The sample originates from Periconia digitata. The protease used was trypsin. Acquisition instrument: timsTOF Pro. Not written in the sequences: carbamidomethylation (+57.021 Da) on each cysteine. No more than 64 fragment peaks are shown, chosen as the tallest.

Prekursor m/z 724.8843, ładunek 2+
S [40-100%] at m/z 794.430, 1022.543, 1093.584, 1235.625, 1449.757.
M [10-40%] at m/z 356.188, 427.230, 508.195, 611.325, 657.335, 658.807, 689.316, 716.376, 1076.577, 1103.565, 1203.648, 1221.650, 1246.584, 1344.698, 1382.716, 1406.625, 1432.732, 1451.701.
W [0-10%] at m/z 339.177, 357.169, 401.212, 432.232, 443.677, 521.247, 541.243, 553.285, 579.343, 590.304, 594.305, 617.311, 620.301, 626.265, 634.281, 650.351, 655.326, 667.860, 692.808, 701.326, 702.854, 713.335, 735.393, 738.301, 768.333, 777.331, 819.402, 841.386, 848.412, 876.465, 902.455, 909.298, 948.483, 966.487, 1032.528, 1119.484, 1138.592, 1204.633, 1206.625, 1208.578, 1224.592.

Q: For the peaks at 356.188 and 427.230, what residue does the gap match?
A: Between the peaks lies a gap of 71.042, matching alanine (A), for which the residue mass is 71.037.

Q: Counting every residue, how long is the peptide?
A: 13 residues long.

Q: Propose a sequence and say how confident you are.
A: NLQADINTFLTAK
Reliability: high

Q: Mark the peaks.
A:
356.188	b3
427.230	b4
579.343	y5
611.325	y11^2
655.326	b6
667.860	y12^2
716.376	precursor-NH3^2
794.430	y7
1022.543	y9
1076.577	y10-NH3
1093.584	y10
1203.648	y11-H2O
1204.633	y11-NH3
1221.650	y11